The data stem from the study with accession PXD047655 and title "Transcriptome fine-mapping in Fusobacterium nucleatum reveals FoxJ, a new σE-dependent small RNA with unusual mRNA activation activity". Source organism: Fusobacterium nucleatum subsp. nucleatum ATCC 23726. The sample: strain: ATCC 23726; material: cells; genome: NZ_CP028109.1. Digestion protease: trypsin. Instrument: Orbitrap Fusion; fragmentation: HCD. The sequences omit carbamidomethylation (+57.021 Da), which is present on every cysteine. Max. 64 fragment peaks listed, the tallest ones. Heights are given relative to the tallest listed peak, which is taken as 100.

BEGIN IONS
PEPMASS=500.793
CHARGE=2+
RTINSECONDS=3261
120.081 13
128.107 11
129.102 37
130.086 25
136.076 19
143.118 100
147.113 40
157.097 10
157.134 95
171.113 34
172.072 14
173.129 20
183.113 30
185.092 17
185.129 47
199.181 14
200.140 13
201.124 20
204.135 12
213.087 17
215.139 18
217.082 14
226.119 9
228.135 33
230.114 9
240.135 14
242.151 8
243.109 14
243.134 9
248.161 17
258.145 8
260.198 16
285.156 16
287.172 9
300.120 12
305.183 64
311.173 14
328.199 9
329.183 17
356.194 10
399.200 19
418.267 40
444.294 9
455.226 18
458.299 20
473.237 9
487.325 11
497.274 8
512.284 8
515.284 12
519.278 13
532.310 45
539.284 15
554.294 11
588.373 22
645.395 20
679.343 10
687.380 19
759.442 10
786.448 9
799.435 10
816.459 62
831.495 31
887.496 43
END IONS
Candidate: LAGNINIGTK
Match confidence: 99%
Could also be: none
Mods: none
Calculated monoisotopic mass: 999.5713 Da
Cleavages seen: 9 of 9
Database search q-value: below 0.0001
Organism: Fusobacterium nucleatum
Residues the ladder does not order: none
Peak assignments:
129.102	y1-H2O
130.086	y1-NH3
143.118	internal IG-CO
147.113	y1
157.134	a2
171.113	internal IG
172.072	internal GN
185.129	b2
200.140	internal NI-CO
228.135	internal NI
242.151	b3
243.109	internal AGN
248.161	y2
258.145	y5-NH3++
285.156	internal GNI
287.172	y3-H2O
305.183	y3
328.199	a4
356.194	b4
399.200	internal GNIN
418.267	y4
515.284	y5-NH3
532.310	y5
645.395	y6
759.442	y7
799.435	y8-NH3
816.459	y8
887.496	y9